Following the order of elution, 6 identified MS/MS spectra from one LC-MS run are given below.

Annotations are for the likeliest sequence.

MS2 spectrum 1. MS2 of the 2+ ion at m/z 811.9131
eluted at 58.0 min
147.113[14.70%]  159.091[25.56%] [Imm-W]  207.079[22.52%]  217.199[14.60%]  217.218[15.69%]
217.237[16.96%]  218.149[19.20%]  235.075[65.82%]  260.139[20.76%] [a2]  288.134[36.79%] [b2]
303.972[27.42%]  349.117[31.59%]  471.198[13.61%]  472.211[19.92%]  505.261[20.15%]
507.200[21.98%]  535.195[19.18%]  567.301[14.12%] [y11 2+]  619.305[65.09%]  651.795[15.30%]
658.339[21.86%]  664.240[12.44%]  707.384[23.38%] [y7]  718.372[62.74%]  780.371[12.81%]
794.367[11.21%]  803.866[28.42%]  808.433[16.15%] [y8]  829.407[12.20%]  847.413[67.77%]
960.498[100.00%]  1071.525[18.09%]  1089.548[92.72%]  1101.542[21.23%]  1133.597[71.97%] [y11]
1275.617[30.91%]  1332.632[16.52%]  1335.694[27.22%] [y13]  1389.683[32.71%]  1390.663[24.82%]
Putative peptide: TWTTPEVTGPPPSPR (90%)
PTMs: none
Error: +1.0 ppm
Bond coverage: 4 of 14
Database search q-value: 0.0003
Protein: Rab9 effector protein with kelch motifs (RABEPK, Q5EA50)
Another precursor seems to contribute: M[Oxidation]SGGWELEVNGTEAK/2 at m/z 812.37, with 147.113 y1; 218.149 y2; 235.075 b2; 349.117 b4; 505.261 y5; 535.195 b5; 619.305 y6; 664.240 b6; 718.372 y7; 847.413 y8; 960.498 y9; 1089.548 y10; 1275.617 y11

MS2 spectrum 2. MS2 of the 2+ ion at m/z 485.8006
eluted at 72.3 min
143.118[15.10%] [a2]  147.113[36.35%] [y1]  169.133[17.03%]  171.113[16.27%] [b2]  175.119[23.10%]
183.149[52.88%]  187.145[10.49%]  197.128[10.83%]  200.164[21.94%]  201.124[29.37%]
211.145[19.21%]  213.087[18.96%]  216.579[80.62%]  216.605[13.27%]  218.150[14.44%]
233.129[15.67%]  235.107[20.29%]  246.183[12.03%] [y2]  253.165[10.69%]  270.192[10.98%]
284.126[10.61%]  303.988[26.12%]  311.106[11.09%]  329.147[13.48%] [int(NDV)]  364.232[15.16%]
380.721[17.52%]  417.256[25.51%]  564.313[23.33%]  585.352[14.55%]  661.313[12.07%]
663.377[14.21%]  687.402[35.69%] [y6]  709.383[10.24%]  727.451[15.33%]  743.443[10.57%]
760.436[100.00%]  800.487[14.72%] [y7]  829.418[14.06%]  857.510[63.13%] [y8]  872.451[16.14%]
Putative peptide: LGLNDVLVK (99%)
PTMs: none
Error: +0.8 ppm
Bond coverage: 5 of 8
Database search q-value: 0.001
Protein: Stonin-2 (STON2, E1BNH3)

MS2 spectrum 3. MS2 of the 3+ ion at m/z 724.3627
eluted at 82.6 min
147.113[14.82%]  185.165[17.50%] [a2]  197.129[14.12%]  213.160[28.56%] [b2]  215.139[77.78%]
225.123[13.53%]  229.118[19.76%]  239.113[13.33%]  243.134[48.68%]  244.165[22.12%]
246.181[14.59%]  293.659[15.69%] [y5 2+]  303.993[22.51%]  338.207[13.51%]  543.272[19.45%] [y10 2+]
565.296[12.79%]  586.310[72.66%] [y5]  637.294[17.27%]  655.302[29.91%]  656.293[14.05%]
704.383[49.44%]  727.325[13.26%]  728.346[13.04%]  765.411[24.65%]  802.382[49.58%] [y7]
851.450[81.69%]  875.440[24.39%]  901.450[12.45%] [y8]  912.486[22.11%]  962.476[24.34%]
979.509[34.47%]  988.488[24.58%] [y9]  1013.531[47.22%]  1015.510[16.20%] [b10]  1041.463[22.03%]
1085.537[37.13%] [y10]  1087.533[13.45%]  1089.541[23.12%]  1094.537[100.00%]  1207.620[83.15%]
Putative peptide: VLFPAGTEAEAPSVSEPGAWR (90%)
PTMs: none
Error: -1.5 ppm
Bond coverage: 7 of 20
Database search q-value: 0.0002
Protein: Synemin (SYNM, E1BIS6)

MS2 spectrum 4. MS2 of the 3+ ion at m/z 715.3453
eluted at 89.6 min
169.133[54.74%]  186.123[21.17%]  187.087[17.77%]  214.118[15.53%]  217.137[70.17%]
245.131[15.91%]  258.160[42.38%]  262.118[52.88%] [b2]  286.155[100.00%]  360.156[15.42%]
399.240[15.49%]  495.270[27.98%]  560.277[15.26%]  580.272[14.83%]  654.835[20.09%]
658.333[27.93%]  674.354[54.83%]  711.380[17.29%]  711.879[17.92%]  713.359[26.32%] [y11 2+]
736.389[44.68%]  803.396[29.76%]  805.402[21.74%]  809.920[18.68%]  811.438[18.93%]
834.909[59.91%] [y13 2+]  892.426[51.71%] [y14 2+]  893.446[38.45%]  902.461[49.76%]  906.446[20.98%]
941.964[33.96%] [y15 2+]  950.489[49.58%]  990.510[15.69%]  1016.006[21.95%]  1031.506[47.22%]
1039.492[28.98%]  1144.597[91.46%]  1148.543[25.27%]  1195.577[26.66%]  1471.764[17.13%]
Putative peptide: FNVDGWTVYNPVEEYRR (90%)
PTMs: none
Error: +0.8 ppm
Bond coverage: 4 of 16
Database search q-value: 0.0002
Protein: Myotubularin (MTM1, A6QLT4)
Another precursor seems to contribute: VWLEVEPEGMLK/2 at m/z 715.38, with 286.155 b2; 399.240 b3; 674.354 y6; 803.396 y7; 902.461 y8; 1031.506 y9; 1144.597 y10

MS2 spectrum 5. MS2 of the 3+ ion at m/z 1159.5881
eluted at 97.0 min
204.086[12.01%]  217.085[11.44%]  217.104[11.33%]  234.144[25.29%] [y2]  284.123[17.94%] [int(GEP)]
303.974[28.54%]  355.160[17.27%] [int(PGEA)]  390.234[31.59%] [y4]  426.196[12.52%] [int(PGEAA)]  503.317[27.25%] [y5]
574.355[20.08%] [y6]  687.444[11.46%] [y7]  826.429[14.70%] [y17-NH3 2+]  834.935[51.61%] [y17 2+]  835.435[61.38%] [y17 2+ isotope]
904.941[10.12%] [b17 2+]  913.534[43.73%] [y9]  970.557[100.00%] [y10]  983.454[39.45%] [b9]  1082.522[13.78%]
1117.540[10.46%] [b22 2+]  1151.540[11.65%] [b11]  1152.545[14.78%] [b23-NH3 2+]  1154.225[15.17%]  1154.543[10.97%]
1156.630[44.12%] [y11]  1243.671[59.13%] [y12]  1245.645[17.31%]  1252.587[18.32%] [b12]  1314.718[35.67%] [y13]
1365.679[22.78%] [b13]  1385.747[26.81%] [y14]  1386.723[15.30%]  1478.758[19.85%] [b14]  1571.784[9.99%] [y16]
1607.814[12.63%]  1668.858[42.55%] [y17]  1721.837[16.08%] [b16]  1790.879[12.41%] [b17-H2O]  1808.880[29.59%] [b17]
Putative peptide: LYSGEPHAQPATLLQDSPGEAASWGPELALGVSK (99%)
PTMs: none
Error: +4.7 ppm
Bond coverage: 19 of 33
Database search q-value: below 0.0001
Protein: NAC alpha domain containing (NACAD, A0ABI0NMW2)

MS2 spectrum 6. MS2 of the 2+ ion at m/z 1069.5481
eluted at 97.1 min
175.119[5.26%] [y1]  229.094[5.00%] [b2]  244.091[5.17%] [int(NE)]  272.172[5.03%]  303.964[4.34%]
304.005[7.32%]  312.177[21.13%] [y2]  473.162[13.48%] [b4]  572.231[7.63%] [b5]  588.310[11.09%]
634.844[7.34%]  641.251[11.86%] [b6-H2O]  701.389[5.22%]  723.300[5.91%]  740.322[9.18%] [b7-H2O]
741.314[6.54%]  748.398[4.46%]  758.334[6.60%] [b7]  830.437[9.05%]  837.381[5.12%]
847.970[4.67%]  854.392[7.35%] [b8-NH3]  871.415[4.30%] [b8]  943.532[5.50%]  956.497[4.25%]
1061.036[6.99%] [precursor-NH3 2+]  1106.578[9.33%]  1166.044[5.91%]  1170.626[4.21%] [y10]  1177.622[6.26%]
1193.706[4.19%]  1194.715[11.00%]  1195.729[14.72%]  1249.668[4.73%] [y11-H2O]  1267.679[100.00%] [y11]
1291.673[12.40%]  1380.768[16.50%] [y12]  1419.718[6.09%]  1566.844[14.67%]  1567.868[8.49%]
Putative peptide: NNEDVSVIPPLFTVSVDHR (90%)
PTMs: none
Error: +0.6 ppm
Bond coverage: 8 of 18
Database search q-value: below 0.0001
Protein: Translocon-associated protein subunit delta (SSR4, Q2TBX5)

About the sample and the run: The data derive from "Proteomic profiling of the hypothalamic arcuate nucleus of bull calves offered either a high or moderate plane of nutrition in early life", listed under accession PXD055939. The origin of the sample is Bos taurus. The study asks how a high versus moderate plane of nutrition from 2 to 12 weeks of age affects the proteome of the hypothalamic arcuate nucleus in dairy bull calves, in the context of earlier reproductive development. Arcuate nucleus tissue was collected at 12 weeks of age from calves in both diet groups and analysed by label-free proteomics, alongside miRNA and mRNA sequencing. Sample conditions: material: hypothalamic arcuate nucleus. Protein digestion was performed with trypsin. Tandem mass spectra were obtained on Q Exactive HF by means of HCD fragmentation.